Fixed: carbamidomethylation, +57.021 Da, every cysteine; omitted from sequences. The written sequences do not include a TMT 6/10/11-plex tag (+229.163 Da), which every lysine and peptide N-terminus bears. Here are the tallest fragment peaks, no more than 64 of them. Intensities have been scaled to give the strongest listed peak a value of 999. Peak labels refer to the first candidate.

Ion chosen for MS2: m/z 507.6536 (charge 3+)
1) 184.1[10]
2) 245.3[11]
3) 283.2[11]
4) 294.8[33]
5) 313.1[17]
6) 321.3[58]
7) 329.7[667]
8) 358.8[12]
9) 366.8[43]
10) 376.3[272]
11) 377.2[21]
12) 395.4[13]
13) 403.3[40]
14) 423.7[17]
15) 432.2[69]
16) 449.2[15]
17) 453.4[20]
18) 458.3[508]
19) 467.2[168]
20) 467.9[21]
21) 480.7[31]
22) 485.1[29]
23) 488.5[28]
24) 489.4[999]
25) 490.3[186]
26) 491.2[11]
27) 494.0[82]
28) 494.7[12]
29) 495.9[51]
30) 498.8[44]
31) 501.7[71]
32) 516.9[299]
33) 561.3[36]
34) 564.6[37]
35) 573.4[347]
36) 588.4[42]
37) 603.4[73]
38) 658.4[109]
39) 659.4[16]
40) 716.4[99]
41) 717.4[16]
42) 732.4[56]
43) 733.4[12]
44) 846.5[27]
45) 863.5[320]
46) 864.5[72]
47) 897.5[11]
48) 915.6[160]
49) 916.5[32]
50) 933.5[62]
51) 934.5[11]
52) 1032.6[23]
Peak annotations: 376.3 -> y1, 489.4 -> y2, 588.4 -> y3, 294.8 -> y3 2+, 377.2 -> b1, 603.4 -> b3, 732.4 -> b4, 366.8 -> b4 2+, 846.5 -> b5, 933.5 -> b6, 467.2 -> b6 2+, 1032.6 -> b7, 658.4 -> y4-NH3, 915.6 -> b6-H2O, 458.3 -> b6-H2O 2+, 501.7 -> precursor-H2O 3+, 659.4 -> y4-NH3 isotope, 733.4 -> b4 isotope, 934.5 -> b6 isotope
Peptide matches:
1. FLLENSVLK: very strong
Calculated monoisotopic mass: 1519.9380 Da
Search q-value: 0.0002
Protein's organism: Homo sapiens
Precursor neutral mass: 1519.939 Da

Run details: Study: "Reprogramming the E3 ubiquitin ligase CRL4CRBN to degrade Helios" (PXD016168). Organism: Homo sapiens. Proteins were digested with trypsin. Mass spectrometer: Orbitrap Fusion Lumos. Fragmentation method: CID. Fragment m/z values are accurate only to about 0.5.